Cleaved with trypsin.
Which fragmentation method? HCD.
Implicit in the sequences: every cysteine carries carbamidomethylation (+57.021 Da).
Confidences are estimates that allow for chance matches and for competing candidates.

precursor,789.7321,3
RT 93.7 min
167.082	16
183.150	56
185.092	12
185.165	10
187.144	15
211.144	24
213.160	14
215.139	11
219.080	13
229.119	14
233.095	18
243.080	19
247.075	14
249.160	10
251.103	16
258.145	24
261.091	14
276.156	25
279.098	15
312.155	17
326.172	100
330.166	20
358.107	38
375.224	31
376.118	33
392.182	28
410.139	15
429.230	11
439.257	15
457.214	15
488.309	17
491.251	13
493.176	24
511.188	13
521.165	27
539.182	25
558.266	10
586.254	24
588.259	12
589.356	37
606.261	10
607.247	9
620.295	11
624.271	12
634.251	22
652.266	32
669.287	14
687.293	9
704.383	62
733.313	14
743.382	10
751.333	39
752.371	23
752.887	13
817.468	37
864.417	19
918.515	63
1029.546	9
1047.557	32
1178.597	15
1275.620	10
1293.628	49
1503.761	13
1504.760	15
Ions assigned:
int(LP-CO) 183.150
int(IV-CO) 185.165
int(TI-CO) 187.144
int(LP) 211.144
int(IV) 213.160
int(TI) 215.139
int(MD-CO) 219.080
int(ID) 229.119
a2 233.095
b2-H2O 243.080
int(MD) 247.075
int(DY-CO) 251.103
y2-H2O 258.145
b2 261.091
y2 276.156
int(DY) 279.098
int(TID-H2O) 312.155
int(PID) 326.172
int(TID) 330.166
b3-H2O 358.107
y3 375.224
b3 376.118
int(DYI) 392.182
int(MDY) 410.139
int(LPID) 439.257
int(PIDM) 457.214
y4 488.309
int(DYIV) 491.251
a4 511.188
b4-H2O 521.165
b4 539.182
int(PIDME) 586.254
y5 589.356
a5 624.271
b5-H2O 634.251
b5 652.266
y6 704.383
y13-H2O^2+ 743.382
b6 751.333
y7 817.468
b7 864.417
y8 918.515
y9-H2O 1029.546
y9 1047.557
y10 1178.597
y11-H2O 1275.620
y11 1293.628
y13 1503.761
y13 isotope 1504.760
Peptide candidates:
1. EMDYIVLPIDMETIDTLVEK 99%
Molecular formula: C105H171N21O36S2
Bonds covered: 16 of 19
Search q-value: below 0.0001
Residues whose order the peaks leave open: E1-M2, P8-I9, E19-K20